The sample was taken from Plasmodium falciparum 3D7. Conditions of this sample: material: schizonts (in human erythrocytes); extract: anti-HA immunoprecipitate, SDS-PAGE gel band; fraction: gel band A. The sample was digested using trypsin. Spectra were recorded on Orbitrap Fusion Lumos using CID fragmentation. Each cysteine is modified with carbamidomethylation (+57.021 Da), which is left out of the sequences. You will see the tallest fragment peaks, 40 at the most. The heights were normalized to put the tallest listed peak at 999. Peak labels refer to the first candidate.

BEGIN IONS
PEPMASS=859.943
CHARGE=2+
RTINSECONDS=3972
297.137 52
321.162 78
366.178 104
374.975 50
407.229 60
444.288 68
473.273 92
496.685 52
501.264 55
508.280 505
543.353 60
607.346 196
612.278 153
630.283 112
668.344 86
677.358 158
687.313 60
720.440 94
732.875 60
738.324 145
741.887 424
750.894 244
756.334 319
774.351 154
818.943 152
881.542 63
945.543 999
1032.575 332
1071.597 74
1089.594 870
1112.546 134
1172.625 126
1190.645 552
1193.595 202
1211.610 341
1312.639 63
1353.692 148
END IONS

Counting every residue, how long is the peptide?
It has 15 residues.

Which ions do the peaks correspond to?
407.229 [y(3)], 508.280 [y(4)], 607.346 [y(5)], 720.440 [y(6)], 945.543 [y(8)], 473.273 [y(8)²⁺], 1032.575 [y(9)], 1089.594 [y(10)], 1190.645 [y(11)], 1353.692 [y(12)], 677.358 [y(12)²⁺], 750.894 [y(13)²⁺], 366.178 [b(3)], 630.283 [b(5)], 687.313 [b(6)], 774.351 [b(7)], 1112.546 [b(10)], 1211.610 [b(11)], 1312.639 [b(12)], 543.353 [y(5)-CH4SO], 881.542 [y(8)-CH4SO], 1071.597 [y(10)-H2O], 1172.625 [y(11)-H2O], 668.344 [y(12)-H2O²⁺], 741.887 [y(13)-H2O²⁺], 612.278 [b(5)-H2O], 756.334 [b(7)-H2O], 1193.595 [b(11)-H2O]

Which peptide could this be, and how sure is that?
FAFYTGSPQIVTLM(ox)K
Match confidence: 0.99
Close rivals: n/a

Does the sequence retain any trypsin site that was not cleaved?
No site was missed.

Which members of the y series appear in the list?
y3, y4, y5, y6, y8, y9, y10, y11, y12 and y13.

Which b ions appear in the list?
b3, b5, b6, b7, b10, b11 and b12.